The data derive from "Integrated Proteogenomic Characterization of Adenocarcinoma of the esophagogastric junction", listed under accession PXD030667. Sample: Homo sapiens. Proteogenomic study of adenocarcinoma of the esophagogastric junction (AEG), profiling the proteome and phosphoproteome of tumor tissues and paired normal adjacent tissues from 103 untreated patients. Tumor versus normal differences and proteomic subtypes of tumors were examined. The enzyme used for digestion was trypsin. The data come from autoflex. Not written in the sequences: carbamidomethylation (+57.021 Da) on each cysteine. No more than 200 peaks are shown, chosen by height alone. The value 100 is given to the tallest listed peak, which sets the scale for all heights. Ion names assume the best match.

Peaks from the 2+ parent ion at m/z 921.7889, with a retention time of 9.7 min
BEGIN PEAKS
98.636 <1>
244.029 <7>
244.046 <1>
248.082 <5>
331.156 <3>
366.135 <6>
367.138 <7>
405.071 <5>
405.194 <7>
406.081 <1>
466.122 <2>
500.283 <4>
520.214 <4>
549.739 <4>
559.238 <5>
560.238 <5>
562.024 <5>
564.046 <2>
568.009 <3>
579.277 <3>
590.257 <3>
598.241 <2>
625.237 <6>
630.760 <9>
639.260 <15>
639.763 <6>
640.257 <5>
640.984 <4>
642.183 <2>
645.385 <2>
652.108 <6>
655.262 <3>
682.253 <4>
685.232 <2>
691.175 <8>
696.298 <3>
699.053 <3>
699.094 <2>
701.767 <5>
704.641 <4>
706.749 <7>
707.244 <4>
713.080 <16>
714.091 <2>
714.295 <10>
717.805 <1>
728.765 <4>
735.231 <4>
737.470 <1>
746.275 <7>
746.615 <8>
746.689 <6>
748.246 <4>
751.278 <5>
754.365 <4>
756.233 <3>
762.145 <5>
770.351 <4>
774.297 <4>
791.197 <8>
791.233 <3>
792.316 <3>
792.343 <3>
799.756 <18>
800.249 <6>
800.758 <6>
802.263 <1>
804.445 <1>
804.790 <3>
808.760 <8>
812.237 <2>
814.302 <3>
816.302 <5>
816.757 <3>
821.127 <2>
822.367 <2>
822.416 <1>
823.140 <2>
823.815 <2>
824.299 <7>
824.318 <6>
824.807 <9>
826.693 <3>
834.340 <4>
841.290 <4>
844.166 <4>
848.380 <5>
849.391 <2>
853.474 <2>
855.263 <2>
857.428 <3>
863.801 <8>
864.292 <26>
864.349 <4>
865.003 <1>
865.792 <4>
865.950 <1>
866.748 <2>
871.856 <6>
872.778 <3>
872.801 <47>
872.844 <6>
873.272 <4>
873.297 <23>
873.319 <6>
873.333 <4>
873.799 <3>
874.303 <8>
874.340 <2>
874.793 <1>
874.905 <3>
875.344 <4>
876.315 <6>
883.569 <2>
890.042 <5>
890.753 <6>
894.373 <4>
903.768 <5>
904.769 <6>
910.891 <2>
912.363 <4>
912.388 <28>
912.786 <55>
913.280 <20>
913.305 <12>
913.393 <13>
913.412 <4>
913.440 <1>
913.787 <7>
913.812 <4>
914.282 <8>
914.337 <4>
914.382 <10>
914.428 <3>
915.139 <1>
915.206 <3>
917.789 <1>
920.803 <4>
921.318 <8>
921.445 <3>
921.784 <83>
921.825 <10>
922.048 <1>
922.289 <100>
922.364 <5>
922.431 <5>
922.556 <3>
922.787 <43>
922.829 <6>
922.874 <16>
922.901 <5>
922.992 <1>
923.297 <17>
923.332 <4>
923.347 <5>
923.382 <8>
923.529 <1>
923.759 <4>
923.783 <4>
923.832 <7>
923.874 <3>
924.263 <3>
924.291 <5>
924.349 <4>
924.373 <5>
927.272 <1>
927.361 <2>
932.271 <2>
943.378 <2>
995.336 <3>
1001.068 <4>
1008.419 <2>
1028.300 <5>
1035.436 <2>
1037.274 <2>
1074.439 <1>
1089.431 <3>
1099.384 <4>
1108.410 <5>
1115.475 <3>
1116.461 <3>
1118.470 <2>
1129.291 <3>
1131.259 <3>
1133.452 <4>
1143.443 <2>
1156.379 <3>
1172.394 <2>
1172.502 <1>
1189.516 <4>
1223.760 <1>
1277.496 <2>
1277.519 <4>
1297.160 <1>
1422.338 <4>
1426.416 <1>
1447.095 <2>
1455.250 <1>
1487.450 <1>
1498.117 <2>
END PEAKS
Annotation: 912.786 precursor-18(2+), 872.801 precursor-98(2+), 873.297 precursor-98(2+) 13C, 913.280 precursor-18(2+) 13C, 799.756 y12(2+), 714.295 b6, 405.194 y3, 735.231 b12-98(2+), 1156.379 b9, 873.799 precursor-98(2+) 13C2, 696.298 b6-18, 756.233 y11(2+), 791.233 y12-17(2+), 1129.291 y8, 802.263 y6
Assignment: EDSPERCS[Phospho]DS[Phospho]DEEK [60%]; or EDS[Phospho]PERCSDS[Phospho]DEEK [20%]; or EDS[Phospho]PERCS[Phospho]DSDEEK [10%]
Positional isomers that this scan does not fully resolve.
Species: Homo sapiens | Measured neutral mass: 1841.563 Da